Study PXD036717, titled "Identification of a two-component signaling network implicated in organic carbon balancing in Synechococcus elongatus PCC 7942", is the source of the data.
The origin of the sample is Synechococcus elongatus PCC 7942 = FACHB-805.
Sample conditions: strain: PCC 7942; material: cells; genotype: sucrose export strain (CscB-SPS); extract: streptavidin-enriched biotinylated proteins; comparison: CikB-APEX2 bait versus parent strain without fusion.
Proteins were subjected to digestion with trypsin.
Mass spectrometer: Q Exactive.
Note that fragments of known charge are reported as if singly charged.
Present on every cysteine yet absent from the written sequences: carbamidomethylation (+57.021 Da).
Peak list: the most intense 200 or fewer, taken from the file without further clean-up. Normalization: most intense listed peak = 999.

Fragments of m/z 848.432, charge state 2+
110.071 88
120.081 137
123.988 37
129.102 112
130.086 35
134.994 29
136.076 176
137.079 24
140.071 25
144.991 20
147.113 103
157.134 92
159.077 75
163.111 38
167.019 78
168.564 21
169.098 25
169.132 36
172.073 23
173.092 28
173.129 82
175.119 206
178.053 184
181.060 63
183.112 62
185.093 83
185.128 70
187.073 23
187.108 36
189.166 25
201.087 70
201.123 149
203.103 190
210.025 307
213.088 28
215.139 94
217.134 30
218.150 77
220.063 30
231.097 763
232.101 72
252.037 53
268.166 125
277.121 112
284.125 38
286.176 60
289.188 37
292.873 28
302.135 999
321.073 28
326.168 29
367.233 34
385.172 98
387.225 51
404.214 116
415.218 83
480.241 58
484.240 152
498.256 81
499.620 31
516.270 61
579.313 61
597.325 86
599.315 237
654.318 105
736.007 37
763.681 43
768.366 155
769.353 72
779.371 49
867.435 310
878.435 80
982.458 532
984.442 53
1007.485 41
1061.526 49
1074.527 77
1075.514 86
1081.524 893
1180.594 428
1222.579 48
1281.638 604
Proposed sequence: TEALTVVDVNSGSFTR
Est. probability: 99%
Could also be: none close
Chemical formula: C72H118N20O27
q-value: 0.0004
Precursor neutral mass: 1694.849 Da
Interpreted peaks:
120.081  immonium F
157.134  internal AL-28
173.092  internal EA-28
173.129  internal TV-28
175.119  y1
183.112  internal TV-18
185.128  internal AL
201.087  internal EA
201.123  internal TV
203.103  a2
213.088  b2-18
215.139  internal LT
231.097  b2
232.101  b2 isotope
268.166  internal ALT-18
284.125  b3-18
286.176  internal ALT
302.135  b3
387.225  a4
415.218  b4
498.256  b5-18
516.270  b5
597.325  b6-18
654.318  y6
768.366  y7
867.435  y8
982.458  y9
1081.524  y10
1180.594  y11
1281.638  y12